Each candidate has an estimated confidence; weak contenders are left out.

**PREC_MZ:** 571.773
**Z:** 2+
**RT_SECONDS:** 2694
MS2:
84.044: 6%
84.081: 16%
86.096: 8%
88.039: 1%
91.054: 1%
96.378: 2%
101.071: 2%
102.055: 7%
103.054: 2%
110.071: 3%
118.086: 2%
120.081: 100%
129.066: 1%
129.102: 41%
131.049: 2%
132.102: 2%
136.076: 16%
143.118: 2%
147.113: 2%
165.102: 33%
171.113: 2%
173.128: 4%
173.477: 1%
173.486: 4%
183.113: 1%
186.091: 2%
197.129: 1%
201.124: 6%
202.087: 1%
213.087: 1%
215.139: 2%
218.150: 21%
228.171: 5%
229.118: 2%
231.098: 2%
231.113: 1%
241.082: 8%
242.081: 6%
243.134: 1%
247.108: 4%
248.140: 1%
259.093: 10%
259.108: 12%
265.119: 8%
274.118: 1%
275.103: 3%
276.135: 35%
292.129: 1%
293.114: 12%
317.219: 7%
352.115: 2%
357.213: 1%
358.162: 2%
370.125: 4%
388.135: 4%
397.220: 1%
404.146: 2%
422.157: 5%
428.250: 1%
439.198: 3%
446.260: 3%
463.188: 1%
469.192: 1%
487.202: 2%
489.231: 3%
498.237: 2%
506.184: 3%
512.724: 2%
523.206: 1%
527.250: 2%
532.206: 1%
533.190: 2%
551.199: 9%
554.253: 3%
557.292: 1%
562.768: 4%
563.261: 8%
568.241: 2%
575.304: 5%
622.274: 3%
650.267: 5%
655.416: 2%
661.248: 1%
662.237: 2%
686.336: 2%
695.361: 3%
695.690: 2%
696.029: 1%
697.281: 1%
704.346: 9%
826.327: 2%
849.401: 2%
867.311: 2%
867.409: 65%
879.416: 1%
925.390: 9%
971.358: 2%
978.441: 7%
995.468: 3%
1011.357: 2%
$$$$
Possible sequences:
1) FQYEEEVKA, 0.99
PTMs: none
Theoretical neutral mass: 1141.5292 Da
Matched intensity: 71%
From protein: Crooked neck-like protein 1 (CRNKL1, Q9BZJ0)
Protein positions: 478-486
Protein's organism: Homo sapiens
Residues the ladder does not order: none
Interpreted peaks:
imm(F): 120.081
y7: 867.409
b2: 276.135
y2: 218.150
imm(Y): 136.076
imm(K-17): 84.081
int YE: 293.114
b2-17: 259.108
int EE: 259.093
int YEEE: 551.199
y6: 704.346
b7: 925.390
int YE-28: 265.119
p-17(2+): 563.261
int EE-18: 241.082
y8-17: 978.441
y3: 317.219
imm(E): 102.055
imm(E-18): 84.044
y2-17: 201.124
int VK: 228.171
y5: 575.304
int YEE: 422.157
int EEE: 388.135
p-18(2+): 562.768
int EEE-18: 370.125
y8: 995.468
b3: 439.198
int YE-18: 275.103
y4: 446.260
y8-18(2+): 489.231
y8(2+): 498.237
imm(Q): 101.071
b6: 826.327
b4: 568.241
int YEE-18: 404.146
int EEV: 358.162
b8(2+): 527.250
int EEEV: 487.202
int EE-28: 231.098
y7-18: 849.401
y6-18: 686.336
int EV: 229.118
b5: 697.281
int QY: 292.129
y4-18: 428.250
int EVK: 357.213
y5-18: 557.292
a2: 248.140

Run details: The sample comes from Homo sapiens. Recorded for this sample: run type: fraction series; strain: SK-N-MC expressing HLA-A*02:01; material: cells; health: Ewing sarcoma; treatment: interferon gamma; dose: 100 IU/mL; time: 24 h; extract: HLA class I peptides (bb7.2 immunoprecipitation); fraction: 4. The peptides went into the measurement without being digested by a protease. The instrument was Orbitrap Fusion, and the fragmentation method was HCD.